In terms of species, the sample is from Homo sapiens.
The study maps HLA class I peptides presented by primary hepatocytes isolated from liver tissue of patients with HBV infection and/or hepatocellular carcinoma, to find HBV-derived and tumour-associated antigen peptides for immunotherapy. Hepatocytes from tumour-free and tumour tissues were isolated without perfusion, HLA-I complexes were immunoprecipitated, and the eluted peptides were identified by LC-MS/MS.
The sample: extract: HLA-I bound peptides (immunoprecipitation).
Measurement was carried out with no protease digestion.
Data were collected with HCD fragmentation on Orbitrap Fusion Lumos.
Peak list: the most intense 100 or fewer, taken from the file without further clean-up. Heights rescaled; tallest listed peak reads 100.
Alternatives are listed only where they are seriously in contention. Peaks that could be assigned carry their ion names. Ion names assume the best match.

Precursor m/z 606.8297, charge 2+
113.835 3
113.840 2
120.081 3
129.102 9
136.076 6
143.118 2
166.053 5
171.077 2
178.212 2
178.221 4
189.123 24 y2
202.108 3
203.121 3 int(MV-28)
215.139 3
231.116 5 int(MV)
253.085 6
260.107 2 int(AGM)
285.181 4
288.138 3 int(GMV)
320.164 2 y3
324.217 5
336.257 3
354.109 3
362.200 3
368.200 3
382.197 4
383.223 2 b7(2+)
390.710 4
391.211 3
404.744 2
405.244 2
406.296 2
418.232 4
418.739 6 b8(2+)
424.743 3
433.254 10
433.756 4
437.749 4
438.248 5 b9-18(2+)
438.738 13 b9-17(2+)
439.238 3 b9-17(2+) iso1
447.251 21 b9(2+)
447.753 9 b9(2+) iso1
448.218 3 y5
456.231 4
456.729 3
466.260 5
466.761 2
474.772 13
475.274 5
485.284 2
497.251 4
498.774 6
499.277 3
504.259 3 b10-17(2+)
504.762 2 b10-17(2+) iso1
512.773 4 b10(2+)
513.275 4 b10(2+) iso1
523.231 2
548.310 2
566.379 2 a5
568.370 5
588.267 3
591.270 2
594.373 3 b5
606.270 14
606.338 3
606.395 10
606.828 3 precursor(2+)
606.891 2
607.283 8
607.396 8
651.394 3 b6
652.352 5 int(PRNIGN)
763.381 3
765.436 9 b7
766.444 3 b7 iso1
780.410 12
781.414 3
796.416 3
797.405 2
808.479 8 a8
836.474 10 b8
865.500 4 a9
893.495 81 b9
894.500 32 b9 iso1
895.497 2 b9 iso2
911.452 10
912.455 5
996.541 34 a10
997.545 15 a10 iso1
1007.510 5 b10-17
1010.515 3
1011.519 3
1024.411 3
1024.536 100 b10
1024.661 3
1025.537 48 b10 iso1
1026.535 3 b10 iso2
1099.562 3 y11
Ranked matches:
#1 LPRNIGNAGMVA (99%)
Modifications: none
Precursor error: +0.3 ppm
Explained intensity: 64%
Protein: Inositol 1,4,5-triphosphate receptor associated 2 (IRAG2, Q12912)
Position in protein: 379-390
Measured neutral mass: 1211.645 Da